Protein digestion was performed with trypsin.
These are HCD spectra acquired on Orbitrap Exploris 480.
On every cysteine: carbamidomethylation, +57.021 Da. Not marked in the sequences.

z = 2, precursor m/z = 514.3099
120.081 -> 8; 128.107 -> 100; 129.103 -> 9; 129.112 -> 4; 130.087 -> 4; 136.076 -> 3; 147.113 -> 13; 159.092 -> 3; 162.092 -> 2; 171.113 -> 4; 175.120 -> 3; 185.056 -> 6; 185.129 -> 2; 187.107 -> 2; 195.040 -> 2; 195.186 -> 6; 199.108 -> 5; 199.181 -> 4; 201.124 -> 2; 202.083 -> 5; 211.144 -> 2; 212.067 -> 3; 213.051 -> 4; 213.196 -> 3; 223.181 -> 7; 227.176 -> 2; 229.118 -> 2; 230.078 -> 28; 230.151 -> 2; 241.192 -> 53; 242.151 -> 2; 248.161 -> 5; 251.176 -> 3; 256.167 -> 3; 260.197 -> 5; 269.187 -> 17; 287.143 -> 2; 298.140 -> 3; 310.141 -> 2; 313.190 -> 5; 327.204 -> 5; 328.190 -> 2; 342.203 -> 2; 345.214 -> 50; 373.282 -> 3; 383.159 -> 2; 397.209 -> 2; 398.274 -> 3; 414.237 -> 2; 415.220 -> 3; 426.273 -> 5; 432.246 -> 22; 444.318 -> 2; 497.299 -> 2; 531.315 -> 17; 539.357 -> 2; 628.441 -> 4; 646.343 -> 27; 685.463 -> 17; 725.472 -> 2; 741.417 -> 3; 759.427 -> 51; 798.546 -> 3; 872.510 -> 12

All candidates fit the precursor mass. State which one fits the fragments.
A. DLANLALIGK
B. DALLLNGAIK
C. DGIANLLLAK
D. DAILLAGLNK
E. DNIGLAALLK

Answer: E
Matches (b and y ions) = 3 for A, 2 for B, 2 for C, 1 for D and 8 for E.

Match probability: 99%
Ion assignments: b(2) (230.078), y(7) (685.463), y(1) (147.113), y(1)-H2O (129.103), a(2) (202.083), y(2) (260.197), y(1)-NH3 (130.087), b(2)-NH3 (213.051), y(6) (628.441), y(8) (798.546), b(2)-H2O (212.067), y(3) (373.282), b(4)-NH3 (383.159), y(4) (444.318)